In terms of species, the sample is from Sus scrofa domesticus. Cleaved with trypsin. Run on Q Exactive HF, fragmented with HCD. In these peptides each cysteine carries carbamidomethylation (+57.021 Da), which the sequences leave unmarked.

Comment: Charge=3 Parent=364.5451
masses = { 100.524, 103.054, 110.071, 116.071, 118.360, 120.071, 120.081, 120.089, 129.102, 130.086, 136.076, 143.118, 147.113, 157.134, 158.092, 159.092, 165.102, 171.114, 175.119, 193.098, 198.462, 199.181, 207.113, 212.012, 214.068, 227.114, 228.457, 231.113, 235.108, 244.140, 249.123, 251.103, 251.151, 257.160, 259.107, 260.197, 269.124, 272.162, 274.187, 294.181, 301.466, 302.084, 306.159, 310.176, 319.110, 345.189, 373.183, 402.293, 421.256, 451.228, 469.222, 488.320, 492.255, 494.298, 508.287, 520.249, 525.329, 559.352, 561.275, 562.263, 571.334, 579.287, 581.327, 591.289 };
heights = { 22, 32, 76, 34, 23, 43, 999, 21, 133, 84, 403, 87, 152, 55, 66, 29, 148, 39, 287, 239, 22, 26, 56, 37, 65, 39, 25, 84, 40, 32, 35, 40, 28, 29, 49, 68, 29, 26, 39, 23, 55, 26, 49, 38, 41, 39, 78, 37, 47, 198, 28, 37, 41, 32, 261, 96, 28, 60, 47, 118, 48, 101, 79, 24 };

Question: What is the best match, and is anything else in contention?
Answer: SREFAQIIK
Match probability: 99%

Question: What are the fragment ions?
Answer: imm F at 120.081 | y1+ at 147.113 | y1-H2O+ at 129.102 | b4+ at 520.249 | y1-NH3+ at 130.086 | b3+ at 373.183 | y2+ at 260.197 | a4+ at 492.255 | b2-NH3+ at 227.114 | a3+ at 345.189 | b2+ at 244.140 | b5+ at 591.289

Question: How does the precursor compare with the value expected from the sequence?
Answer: Referenced to the computed m/z of 364.5451, the error is 0.0 ppm.

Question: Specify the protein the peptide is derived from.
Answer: Fumarate hydratase, mitochondrial (FH, P10173), residues 224 to 232; the same sequence is also encoded elsewhere (other genes: 6).

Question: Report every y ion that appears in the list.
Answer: y1 and y2.